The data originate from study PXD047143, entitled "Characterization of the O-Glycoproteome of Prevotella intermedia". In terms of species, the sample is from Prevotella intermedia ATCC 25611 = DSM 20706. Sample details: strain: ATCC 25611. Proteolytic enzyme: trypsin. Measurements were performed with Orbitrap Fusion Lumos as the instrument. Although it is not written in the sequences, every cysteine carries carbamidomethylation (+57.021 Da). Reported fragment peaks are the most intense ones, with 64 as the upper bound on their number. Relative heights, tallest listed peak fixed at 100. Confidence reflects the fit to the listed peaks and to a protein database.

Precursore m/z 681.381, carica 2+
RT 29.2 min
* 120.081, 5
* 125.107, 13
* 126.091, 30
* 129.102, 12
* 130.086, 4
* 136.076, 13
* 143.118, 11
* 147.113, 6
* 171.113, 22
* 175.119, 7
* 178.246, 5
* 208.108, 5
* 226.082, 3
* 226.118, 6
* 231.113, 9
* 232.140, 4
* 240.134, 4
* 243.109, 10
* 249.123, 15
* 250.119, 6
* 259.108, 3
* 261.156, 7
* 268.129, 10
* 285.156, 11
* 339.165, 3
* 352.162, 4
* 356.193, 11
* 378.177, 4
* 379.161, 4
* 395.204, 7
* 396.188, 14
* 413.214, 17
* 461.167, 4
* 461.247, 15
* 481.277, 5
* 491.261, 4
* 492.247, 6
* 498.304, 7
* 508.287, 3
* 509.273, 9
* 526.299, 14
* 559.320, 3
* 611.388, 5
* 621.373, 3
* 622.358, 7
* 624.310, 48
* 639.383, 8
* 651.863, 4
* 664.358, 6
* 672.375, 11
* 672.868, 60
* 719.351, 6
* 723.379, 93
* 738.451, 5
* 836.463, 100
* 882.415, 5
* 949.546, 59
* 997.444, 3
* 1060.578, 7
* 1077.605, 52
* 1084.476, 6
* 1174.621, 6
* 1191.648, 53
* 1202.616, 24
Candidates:
- [Acetyl]-KNQLIVYTQGR, 85%
Theoretical neutral mass: 1360.7463 Da | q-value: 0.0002 | Stretches of unproven order: T8-Q9
Assignments: 136.076 is Y immonium | 143.118 is a1 | 171.113 is b1 | 175.119 is y1 | 232.140 is y2 | 243.109 is NQ internal | 268.129 is b2-NH3 | 285.156 is b2 | 356.193 is NQL internal | 395.204 is b3-H2O | 396.188 is b3-NH3 | 413.214 is b3 | 461.247 is y4 | 492.247 is VYTQ internal | 498.304 is a4 | 508.287 is b4-H2O | 509.273 is b4-NH3 | 526.299 is b4 | 611.388 is a5 | 621.373 is b5-H2O | 622.358 is b5-NH3 | 624.310 is y5 | 639.383 is b5 | 672.375 is precursor-H2O²⁺ | 672.868 is precursor-NH3²⁺ | 723.379 is y6 | 738.451 is b6 | 836.463 is y7 | 949.546 is y8 | 1060.578 is y9-NH3 | 1077.605 is y9 | 1174.621 is y10-NH3 | 1191.648 is y10